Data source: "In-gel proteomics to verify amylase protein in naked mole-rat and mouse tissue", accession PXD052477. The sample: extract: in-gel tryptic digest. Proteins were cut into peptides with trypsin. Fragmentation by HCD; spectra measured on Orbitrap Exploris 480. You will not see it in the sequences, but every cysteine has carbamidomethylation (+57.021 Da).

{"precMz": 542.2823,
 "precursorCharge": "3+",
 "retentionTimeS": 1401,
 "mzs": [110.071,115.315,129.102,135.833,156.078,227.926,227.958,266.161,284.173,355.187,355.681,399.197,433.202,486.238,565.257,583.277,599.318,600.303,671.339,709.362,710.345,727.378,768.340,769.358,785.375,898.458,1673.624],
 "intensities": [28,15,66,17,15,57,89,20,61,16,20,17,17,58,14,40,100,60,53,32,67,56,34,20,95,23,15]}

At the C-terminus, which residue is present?
Lysine, i.e. K.

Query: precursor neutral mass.
Taking the proton mass 1.00728 off the m/z and then multiplying by 3 gives 1623.825 Da.

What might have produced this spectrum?
1. KLDENANIQLSDHK: 99%

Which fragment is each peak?
599.318 y5, 785.375 b7, 710.345 y6-NH3, 129.102 y1-H2O, 284.173 y2, 600.303 b5, 486.238 y4, 727.378 y6, 671.339 b6, 583.277 b5-NH3, 709.362 y6-H2O, 110.071 immonium H, 898.458 b8, 355.681 y6-NH3(2+), 266.161 y2-H2O, 399.197 y3, 355.187 y6-H2O(2+)

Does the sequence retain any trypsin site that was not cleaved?
Missed sites: 1, after K1.

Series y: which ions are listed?
y2, y3, y4, y5 and y6.

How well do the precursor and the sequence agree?
Error +2.1 ppm vs. calculated m/z 542.2812.